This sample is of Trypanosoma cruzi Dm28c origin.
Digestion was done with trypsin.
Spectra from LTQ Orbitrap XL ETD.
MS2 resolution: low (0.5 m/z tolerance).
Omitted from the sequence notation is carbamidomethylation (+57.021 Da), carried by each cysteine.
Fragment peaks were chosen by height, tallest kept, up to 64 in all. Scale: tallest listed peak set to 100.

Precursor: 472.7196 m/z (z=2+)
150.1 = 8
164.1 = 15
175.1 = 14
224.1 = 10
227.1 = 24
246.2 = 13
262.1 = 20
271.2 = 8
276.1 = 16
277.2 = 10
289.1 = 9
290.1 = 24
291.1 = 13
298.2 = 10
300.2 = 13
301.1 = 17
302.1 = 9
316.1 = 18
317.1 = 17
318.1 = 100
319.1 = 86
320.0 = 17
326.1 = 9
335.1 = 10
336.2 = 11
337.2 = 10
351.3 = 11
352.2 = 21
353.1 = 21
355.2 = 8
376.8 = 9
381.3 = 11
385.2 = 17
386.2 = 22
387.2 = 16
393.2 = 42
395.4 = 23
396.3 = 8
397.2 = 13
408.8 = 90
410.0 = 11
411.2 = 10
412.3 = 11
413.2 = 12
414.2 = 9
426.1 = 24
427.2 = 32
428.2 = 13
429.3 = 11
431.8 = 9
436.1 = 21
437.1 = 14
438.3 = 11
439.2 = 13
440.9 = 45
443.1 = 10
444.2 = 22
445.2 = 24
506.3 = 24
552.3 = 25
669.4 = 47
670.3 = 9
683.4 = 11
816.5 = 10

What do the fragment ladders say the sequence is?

The precursor is at m/z 472.7196, its charge is 2+, and its neutral mass is 943.425 Da.

Beginning at water plus a proton (19.018), read the y ions from the C-terminus:
y1 175.1: +156.1 = R
y2 262.1: +87.0 = S
y3 393.2: +131.1 = M
y4 506.3: +113.1 = L/I
y5 669.4: +163.1 = Y
y6 816.5: +147.1 = perhaps F, or M(+15.99)
Step from the last y ion to MH+: 127.9 = possibly K/Q, or A + G

Reading from the N-terminal end, the b series starts at a proton (1.007):
b? 276.1: +275.1 = possibly C(+57.02) + D, or F + K/Q, or K/Q + M(+15.99)
b? 439.2: +163.1 = Y
b? 552.3: +113.1 = L/I
b? 683.4: +131.1 = M
Mass difference, last b ion to MH+ minus H2O: 243.0 = possibly D + K/Q, or E + N, or G + W, or R + S

Combined: [gap 127.9][gap 147.1]YLMSR. These steps give only the mass of each gap. I and L are not distinguished.

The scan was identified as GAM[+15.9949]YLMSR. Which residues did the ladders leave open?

127.9 = GA (calculated 128.059)
147.1 = M[+15.9949] (calculated 147.035)
The whole peptide comes to 943.426 Da, against 943.425 measured.

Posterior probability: 99%
Fragment ions: 408.8 -> y6++, 669.4 -> y5, 393.2 -> y3, 552.3 -> b5, 506.3 -> y4, 262.1 -> y2, 276.1 -> b3, 175.1 -> y1, 439.2 -> b4, 683.4 -> b6, 816.5 -> y6, 670.3 -> y5 isotope